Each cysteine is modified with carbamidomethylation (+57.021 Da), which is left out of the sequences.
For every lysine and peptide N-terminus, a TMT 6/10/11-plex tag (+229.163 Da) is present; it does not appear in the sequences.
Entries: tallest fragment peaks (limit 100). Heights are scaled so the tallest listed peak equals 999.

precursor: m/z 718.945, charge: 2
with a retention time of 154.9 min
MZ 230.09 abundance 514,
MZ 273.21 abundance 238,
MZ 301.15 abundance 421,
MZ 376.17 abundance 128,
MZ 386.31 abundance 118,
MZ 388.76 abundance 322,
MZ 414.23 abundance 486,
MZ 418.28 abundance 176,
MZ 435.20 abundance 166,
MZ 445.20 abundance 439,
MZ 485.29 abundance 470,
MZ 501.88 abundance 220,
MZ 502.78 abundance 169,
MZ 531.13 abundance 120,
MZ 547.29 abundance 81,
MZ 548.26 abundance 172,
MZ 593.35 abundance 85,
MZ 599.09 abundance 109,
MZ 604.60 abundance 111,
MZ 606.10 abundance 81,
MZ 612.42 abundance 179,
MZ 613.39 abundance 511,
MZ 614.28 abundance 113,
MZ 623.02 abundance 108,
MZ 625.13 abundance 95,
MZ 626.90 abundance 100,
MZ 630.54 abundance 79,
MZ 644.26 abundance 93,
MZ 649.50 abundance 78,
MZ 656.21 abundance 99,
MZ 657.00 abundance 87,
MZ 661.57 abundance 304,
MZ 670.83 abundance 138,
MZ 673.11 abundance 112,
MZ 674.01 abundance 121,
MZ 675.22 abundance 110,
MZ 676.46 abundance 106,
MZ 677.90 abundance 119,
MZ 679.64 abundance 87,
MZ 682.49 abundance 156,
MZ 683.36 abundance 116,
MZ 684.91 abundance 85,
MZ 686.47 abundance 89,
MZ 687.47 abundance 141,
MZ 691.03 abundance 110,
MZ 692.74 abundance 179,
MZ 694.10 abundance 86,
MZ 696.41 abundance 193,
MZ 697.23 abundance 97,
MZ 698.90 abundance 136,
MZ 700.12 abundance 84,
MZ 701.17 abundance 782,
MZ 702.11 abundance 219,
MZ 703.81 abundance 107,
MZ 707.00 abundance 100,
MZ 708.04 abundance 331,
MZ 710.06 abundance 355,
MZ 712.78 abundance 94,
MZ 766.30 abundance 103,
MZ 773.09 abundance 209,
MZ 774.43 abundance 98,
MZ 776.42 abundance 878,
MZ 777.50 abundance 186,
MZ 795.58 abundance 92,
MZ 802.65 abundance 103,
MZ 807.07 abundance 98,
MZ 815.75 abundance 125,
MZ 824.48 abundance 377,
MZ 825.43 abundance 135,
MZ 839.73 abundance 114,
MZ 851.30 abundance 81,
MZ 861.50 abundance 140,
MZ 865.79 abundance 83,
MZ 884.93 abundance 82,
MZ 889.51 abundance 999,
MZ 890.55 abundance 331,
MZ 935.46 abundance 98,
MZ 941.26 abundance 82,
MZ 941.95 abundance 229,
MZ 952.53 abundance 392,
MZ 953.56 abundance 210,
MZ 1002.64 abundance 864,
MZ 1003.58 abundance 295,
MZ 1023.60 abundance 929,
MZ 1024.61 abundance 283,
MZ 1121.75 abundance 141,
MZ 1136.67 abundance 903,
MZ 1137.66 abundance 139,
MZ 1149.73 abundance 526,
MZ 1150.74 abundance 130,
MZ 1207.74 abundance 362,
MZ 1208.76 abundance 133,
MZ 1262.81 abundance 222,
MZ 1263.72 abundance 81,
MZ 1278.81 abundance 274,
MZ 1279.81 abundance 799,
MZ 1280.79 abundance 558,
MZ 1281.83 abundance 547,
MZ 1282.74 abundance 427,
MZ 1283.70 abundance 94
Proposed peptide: ALAQYLLFLR (prob. 99%)
Bond coverage: 9 of 9
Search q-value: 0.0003
Neutral mass: 1435.875 Da
Residues the ladder does not order: none
Matched peaks: {"y3": 435.20, "y4": 548.26, "y5": 661.57, "y6": 824.48, "y7": 952.53, "y8": 1023.60, "y9": 1136.67, "b1": 301.15, "b2": 414.23, "b3": 485.29, "b4": 613.39, "b5": 776.42, "b6": 889.51, "b7": 1002.64, "b8": 1149.73, "b9": 1262.81, "a1": 273.21, "a2": 386.31, "p-H2O++": 710.06, "b4 isotope": 614.28, "b5 isotope": 777.50, "y6 isotope": 825.43, "b6 isotope": 890.55, "y7 isotope": 953.56, "b7 isotope": 1003.58, "y8 isotope": 1024.61, "y9 isotope": 1137.66, "b8 isotope": 1150.74, "b9 isotope": 1263.72}

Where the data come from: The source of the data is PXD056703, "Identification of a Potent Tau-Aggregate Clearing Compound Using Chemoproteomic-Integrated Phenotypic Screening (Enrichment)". Source organism: Homo sapiens. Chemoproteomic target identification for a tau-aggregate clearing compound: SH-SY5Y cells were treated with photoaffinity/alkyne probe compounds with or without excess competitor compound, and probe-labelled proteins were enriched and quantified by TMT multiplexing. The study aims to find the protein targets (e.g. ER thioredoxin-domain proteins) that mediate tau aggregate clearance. Sample conditions: strain: SH-SY5Y; material: cell lysate; extract: streptavidin enrichment of probe-labelled proteins. Proteins were digested with trypsin. Note that the data were acquired on Orbitrap Fusion Lumos with CID fragmentation. Low-resolution MS/MS; allow 0.5 m/z on fragment masses.